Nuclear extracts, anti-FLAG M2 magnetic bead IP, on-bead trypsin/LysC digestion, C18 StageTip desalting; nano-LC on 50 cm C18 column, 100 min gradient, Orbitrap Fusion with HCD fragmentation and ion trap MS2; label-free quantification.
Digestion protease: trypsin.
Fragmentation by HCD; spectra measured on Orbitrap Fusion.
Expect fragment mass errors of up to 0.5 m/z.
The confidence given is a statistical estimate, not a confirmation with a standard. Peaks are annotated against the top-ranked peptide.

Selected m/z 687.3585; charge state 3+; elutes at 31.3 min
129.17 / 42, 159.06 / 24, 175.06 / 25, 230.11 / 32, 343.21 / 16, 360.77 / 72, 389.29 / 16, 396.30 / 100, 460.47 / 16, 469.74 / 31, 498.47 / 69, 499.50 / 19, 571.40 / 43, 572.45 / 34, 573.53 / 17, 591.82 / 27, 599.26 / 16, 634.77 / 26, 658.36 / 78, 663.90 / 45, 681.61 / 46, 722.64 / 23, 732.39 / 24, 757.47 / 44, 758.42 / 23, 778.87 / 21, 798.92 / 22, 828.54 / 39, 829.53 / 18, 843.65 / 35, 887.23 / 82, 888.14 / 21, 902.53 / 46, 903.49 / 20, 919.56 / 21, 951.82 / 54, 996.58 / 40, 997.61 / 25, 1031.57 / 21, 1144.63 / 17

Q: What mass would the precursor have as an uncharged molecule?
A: 2059.054 Da, the result of (m/z minus 1.00728) times 3.

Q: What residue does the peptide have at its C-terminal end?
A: Arginine [R].

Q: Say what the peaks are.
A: 159.06 [b2]; 175.06 [y1]; 389.29 [y3]; 591.82 [y15+++ or b16+++]; 599.26 [b6-H2O or b11-H2O++]; 634.77 [y16+++]; 658.36 [y11++]; 663.90 [y17+++]; 681.61 [prec-H2O+++]; 722.64 [y12++]; 732.39 [y6]; 778.87 [b14++ or y13++]; 843.65 [y14++]; 887.23 [y15++ or b16++]; 902.53 [y8]; 903.49 [y8 13C]; 951.82 [y16++]

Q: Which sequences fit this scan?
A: ASESELERQKGLVEDTLR (0.99)